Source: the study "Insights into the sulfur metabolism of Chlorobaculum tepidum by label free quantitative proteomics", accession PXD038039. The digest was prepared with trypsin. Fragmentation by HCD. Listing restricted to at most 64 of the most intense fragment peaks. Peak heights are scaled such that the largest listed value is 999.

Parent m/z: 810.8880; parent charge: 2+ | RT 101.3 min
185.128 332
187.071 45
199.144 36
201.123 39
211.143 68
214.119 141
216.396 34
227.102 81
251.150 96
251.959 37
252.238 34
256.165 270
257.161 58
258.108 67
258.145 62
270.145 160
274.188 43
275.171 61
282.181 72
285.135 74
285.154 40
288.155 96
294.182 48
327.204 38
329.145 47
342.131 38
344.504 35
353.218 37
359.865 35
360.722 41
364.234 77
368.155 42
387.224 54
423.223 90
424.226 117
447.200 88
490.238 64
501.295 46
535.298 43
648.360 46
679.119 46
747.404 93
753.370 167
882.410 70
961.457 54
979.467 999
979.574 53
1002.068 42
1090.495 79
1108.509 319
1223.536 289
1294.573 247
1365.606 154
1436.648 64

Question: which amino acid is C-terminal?
Residue: arginine (R).

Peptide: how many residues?
Length: 15 residues.

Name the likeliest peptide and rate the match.
LAAAADEPESMNFVR
P(correct): 0.99

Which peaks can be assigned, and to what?
y(2) = 274.188 | y(4) = 535.298 | y(6) = 753.370 | y(7) = 882.410 | y(8) = 979.467 | y(8)^2 = 490.238 | y(9) = 1108.509 | y(10) = 1223.536 | y(11) = 1294.573 | y(12) = 1365.606 | y(13) = 1436.648 | b(2) = 185.128 | b(3) = 256.165 | b(4) = 327.204 | y(2)-NH3 = 257.161 | y(8)-H2O = 961.457 | y(9)-H2O = 1090.495 | int(AD) = 187.071 | int(AAA) = 214.119 | int(EP) = 227.102 | int(AAD) = 258.108 | int(AAAA) = 285.154 | int(AAAD) = 329.145 | int(DEP) = 342.131

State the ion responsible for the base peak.
m/z 979.467 is labelled y(8), which refers to the last 8 residues (PESMNFVR), charge 1+.

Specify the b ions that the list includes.
b2, b3 and b4.